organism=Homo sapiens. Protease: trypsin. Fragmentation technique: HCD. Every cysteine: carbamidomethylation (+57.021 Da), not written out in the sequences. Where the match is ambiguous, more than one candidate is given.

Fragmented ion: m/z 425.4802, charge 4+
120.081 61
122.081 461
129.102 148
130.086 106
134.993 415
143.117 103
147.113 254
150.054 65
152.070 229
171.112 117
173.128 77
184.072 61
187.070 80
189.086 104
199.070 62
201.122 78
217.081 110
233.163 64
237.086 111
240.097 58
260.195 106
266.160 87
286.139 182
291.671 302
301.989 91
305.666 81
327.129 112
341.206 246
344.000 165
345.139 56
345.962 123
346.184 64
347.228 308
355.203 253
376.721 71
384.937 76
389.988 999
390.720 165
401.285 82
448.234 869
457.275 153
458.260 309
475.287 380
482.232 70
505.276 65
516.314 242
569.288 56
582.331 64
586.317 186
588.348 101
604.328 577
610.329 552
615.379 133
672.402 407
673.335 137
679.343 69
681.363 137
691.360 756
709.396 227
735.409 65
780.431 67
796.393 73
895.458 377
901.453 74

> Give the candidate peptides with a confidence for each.
KHSSGIVADLSEQSLK (prob. 0.99)

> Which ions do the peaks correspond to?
{"b(9)++": 448.23, "y(6)": 691.36, "y(5)": 604.33, "b(6)": 610.33, "y(4)": 475.29, "b(9)": 895.46, "y(4)-NH3": 458.26, "y(3)": 347.23, "y(1)": 147.11, "b(7)++": 355.20, "b(7)": 709.40, "y(5)-H2O": 586.32, "int(VAD)": 286.14, "b(8)++": 390.72, "y(4)-H2O": 457.28, "y(1)-H2O": 129.10, "int(GI)": 171.11, "int(SEQ-H2O)": 327.13, "int(SE)": 217.08, "y(1)-NH3": 130.09, "y(2)": 260.20, "int(SE-CO)": 189.09, "int(GI-CO)": 143.12, "b(2)": 266.16, "b(6)++": 305.67, "int(AD)": 187.07, "int(LS)": 201.12, "int(LS-CO)": 173.13, "y(8)-H2O": 901.45, "b(8)": 780.43, "a(6)": 582.33, "y(6)++": 346.18, "int(SE-H2O)": 199.07, "int(SEQ)": 345.14}

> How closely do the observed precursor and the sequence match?
Error -1.8 ppm vs. calculated m/z 425.4810.